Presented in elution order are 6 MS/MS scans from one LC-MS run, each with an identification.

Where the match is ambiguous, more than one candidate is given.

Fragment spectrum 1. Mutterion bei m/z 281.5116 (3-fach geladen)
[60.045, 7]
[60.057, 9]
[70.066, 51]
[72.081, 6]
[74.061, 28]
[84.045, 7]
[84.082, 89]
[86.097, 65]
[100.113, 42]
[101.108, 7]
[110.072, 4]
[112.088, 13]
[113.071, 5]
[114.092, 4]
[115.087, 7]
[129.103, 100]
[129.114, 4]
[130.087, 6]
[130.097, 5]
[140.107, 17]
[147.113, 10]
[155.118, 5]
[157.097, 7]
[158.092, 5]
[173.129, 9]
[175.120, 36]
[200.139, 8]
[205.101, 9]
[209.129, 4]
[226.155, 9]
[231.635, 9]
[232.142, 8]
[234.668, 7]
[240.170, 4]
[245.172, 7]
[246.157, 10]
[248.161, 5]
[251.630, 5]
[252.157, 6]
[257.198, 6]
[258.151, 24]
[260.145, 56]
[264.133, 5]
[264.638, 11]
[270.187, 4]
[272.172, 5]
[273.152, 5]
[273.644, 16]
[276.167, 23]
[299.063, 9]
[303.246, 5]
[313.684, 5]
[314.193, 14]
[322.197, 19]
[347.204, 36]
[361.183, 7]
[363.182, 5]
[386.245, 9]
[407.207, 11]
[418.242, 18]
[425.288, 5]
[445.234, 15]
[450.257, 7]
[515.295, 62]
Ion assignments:
Imm-K-NH3 84.082
y5 515.295
Imm-P 70.066
y3 347.204
y1 175.120
Imm-T 74.061
y5 2+ 258.151
y2 276.167
y6 2+ 322.197
y4 418.242
Imm-R-NH3 112.088
y7 2+ 386.245
b2 200.139
Imm-K 101.108
b4 425.288
y6-NH3 2+ 313.684
y1-NH3 158.092
Imm-R 129.114
Candidate: AKKPAATR
Confidence: very strong
Elemental formula: C36H67N13O10; Matched intensity: 43%; Protein match: Histone H1.1 (H1-1, Q02539)

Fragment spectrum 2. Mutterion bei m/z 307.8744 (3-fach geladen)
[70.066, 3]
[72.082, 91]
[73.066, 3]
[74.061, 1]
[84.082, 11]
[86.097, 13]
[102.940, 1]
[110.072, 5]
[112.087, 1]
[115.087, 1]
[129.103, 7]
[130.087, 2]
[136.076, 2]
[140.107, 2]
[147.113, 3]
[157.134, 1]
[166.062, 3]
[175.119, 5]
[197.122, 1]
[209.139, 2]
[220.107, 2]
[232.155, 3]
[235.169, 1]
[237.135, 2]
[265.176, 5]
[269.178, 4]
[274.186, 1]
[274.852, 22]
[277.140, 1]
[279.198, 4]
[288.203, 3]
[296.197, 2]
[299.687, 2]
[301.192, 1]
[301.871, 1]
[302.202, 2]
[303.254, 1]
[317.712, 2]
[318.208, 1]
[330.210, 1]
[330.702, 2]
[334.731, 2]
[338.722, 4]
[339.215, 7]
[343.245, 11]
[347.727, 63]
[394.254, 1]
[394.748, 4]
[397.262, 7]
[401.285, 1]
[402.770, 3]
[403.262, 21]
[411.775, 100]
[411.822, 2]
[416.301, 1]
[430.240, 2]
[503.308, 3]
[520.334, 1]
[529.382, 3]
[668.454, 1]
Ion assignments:
y6 2+ 411.775
Imm-V 72.082
y6 3+ 274.852
y6-NH3 2+ 403.262
Imm-L/I 86.097
Imm-K-NH3 84.082
y5 2+ 343.245
y1-H2O 129.103
Imm-H 110.072
y4 529.382
y1 147.113
precursor-NH3 3+ 302.202
b2 237.135
y5-NH3 2+ 334.731
y1-NH3 130.087
a2 209.139
Imm-R-NH3 112.087
b3 2+ 197.122
precursor-H2O 3+ 301.871
y1 2+ 74.061
y3 416.301
internal HRLL 520.334
y5-NH3 668.454
Candidate: VHRLLRK
Confidence: very strong
Elemental formula: C41H76N16O8; Matched intensity: 66%

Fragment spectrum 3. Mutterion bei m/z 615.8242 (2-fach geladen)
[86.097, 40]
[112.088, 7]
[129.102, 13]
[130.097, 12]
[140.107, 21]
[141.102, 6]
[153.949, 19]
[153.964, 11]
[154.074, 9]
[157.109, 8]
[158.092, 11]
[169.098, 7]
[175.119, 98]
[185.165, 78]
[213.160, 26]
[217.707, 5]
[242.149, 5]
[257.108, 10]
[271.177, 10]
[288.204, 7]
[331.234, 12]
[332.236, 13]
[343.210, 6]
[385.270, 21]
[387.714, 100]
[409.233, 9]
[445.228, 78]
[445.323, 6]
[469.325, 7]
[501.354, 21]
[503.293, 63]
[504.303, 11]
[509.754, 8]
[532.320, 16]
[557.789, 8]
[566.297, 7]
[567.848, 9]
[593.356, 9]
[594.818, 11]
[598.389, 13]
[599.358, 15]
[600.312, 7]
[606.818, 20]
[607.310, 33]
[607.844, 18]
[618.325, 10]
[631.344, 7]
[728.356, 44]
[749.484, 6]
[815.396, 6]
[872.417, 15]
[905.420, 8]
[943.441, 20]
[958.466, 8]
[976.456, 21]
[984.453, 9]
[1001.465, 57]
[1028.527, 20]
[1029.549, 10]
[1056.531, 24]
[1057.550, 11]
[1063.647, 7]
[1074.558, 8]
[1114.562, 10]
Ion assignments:
y6 2+ 387.714
y1 175.119
a2 185.165
y7 2+ 445.228
y4 503.293
y8-NH3 1001.465
b6 728.356
Imm-L/I 86.097
precursor-NH3 2+ 607.310
b2 213.160
b9 1056.531
precursor-H2O 2+ 606.818
b8 943.441
y7-NH3 872.417
y1-NH3 158.092
y5 618.325
y2-NH3 271.177
y9-NH3 1114.562
y1-H2O 157.109
y8 2+ 509.754
Imm-R-NH3 112.088
y5-H2O 600.312
y2 288.204
y9 2+ 566.297
b7 815.396
internal QL 242.149
Candidate: VIEDRDSQLR
Confidence: very strong
Elemental formula: C50H87N17O19; Matched intensity: 65%; Protein match: Nuclear pore complex protein Nup93 (NUP93, Q8N1F7)

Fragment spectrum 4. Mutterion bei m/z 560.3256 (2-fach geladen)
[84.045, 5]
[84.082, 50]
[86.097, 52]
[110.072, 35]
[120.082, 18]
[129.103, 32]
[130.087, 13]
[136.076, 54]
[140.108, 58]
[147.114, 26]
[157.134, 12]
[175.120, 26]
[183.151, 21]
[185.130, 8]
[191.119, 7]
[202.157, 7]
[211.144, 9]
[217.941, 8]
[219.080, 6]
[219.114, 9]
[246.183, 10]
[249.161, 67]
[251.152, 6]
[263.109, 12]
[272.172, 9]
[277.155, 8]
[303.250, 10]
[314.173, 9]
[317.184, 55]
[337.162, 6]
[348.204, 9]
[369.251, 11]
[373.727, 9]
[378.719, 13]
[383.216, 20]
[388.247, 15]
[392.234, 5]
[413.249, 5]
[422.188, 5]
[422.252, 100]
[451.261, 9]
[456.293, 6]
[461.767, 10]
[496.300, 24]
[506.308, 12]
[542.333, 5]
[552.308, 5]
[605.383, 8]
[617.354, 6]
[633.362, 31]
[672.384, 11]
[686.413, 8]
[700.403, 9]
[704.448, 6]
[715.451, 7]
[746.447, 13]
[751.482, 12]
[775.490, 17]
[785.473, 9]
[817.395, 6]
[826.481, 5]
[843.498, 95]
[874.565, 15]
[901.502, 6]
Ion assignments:
y7 2+ 422.252
y7 843.498
a2 249.161
y5 2+ 317.184
Imm-Y 136.076
Imm-L/I 86.097
Imm-H 110.072
y5 633.362
y1 175.120
y4 496.300
internal IP-CO 183.151
y3 383.216
y6 746.447
y6 2+ 373.727
internal PLH 348.204
internal IP 211.144
b2 277.155
internal LH 251.152
Candidate: YIPLHLHAR
Confidence: very strong
Elemental formula: C53H82N16O11; Matched intensity: 54%; Protein match: Pseudouridylate synthase RPUSD4, mitochondrial (RPUSD4, Q96CM3)

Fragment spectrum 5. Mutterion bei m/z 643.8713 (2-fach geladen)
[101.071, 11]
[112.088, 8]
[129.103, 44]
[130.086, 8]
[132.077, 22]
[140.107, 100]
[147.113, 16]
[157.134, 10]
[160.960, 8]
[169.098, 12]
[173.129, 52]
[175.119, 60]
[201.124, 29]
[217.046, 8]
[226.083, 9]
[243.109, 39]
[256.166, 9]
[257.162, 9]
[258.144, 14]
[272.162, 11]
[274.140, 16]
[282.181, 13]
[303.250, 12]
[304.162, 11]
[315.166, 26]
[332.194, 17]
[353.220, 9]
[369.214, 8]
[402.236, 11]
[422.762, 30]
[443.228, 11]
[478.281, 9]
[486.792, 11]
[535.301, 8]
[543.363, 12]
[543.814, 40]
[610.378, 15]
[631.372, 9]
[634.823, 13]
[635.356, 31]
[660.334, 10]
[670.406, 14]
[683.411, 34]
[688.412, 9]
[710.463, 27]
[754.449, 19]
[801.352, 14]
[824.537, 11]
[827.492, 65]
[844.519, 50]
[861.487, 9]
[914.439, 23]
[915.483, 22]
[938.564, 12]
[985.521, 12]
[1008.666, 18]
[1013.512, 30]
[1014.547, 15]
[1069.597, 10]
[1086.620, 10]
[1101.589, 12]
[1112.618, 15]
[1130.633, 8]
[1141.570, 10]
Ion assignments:
y7-NH3 827.492
y1 175.119
a2 173.129
y7 844.519
y9 2+ 543.814
precursor-NH3 2+ 635.356
y7 2+ 422.762
b2 201.124
b3 315.166
b10 1112.618
internal PVAFVR 670.406
y8 2+ 486.792
Imm-Q 101.071
b4 443.228
y9 1086.620
y9-NH3 1069.597
y5-NH3 631.372
y8-NH3 2+ 478.281
Imm-R-NH3 112.088
y9-NH3 2+ 535.301
Candidate: SINQPVAFVRR
Confidence: strong
Elemental formula: C57H95N19O15; Matched intensity: 40%; Protein match: SRA stem-loop-interacting RNA-binding protein, mitochondrial (SLIRP, Q9GZT3)

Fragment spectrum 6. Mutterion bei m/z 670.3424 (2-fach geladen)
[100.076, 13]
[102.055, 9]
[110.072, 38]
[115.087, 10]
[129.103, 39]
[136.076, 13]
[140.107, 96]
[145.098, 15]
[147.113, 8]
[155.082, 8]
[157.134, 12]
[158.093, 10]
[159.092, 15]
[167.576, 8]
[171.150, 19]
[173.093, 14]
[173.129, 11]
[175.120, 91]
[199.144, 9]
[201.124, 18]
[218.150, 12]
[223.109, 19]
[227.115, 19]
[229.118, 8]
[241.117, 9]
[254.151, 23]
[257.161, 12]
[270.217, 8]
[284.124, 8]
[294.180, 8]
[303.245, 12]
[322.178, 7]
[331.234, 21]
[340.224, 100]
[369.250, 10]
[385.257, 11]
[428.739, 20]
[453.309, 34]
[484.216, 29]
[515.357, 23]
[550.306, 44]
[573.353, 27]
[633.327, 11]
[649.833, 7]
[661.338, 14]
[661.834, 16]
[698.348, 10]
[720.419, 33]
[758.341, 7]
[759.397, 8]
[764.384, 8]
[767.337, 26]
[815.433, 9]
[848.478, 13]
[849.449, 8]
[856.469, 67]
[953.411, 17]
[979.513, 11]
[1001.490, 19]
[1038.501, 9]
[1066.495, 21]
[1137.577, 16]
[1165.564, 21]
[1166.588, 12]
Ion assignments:
y1 175.120
y7 856.469
y9 2+ 550.306
b4 484.216
y4 573.353
b7 767.337
b9 1066.495
b10 1165.564
y7 2+ 428.739
b8 953.411
a10 1137.577
precursor-NH3 2+ 661.834
Imm-W 159.092
precursor-H2O 2+ 661.338
y2-NH3 257.161
y1-NH3 158.093
a9 1038.501
Imm-E 102.055
internal PGE 284.124
Candidate: (-17.03)-QESRPGEWLVR
Confidence: very strong
Elemental formula: C59H90N18O18; Matched intensity: 37%; Protein match: Protein HTATIP2 (HTATIP2, Q9BUP3)

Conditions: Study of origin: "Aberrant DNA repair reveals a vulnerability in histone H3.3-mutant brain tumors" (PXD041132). In terms of species, the sample is from Homo sapiens. The study asks how pediatric glioma histone H3.3 mutations (K27M, G34R, G34V) affect histone modifications alongside aberrant DNA repair. U2OS cells expressing SNAP-tagged wild-type or mutant H3.3 were extracted, and histone bands were profiled for post-translational modifications by label-free LC-MS/MS, with solvent blanks included. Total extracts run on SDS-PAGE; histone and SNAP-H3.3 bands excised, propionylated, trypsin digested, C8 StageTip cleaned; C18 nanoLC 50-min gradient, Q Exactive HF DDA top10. Cleavage enzyme: trypsin. Data were collected with HCD fragmentation on Q Exactive HF.